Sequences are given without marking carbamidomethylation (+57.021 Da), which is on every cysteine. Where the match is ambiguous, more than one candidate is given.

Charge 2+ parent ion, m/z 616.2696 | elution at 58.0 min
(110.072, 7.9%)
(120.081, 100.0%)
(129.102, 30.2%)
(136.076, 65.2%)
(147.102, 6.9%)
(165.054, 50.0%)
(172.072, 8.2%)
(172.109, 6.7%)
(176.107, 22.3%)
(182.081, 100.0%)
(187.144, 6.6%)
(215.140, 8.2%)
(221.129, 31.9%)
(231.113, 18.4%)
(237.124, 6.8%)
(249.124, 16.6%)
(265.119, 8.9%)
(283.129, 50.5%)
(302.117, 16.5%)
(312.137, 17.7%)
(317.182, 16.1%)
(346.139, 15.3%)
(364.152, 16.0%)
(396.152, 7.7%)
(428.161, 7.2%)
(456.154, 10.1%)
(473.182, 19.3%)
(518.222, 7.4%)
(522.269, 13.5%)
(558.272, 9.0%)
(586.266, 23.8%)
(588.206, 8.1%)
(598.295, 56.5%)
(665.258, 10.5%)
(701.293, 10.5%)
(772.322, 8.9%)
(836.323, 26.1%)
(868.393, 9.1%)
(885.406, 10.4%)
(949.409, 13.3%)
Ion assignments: y1 +Y = 182.081 | y2 +T = 283.129 | y8 = 868.393 | b2 +FT = 249.124 | b3 +D = 364.152 | b5 +PG = 518.222 | b6 +M[Oxidation] = 665.258 | b8 +GN = 836.323 | b9 +L = 949.409 | y2-H2O = 265.119 | b2-H2O = 231.113 | b3-H2O = 346.139 | b8-CH4SO = 772.322 | b9-CH4SO = 885.406 | a2 = 221.129 | internal-GN = 172.072 | internal-LT-CO = 187.144 | internal-LT = 215.140 | internal-PGM[Oxidation] = 302.117 | internal-PGM[Oxidation]GN = 473.182 | internal-PGM[Oxidation]GNL = 586.266 | immonium F = 120.081 | immonium Y = 136.076
Proposed peptide: FTDPGM[Oxidation]GNLTY (0.95)
Modified residues: oxidation on M6; Monoisotopic mass: 1230.5227 Da; Matched intensity: 67%; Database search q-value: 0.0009; Protein match: Low-density lipoprotein receptor-related protein 4 (LRP4, O75096); Neutral mass: 1230.525 Da; Stretches of unproven order: F1-T2, P4-G5, G7-N8

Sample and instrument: The sample was taken from Homo sapiens. Experimental condition: strain: BT245; material: cells; genotype: H3K27M mutant (parental); health: diffuse midline glioma, H3K27-altered; treatment: untreated; medium: tumour stem medium; extract: HLA class I immunoprecipitation (W6/32). Protease digestion: not performed. Spectra were recorded on Orbitrap Exploris 480 using HCD fragmentation.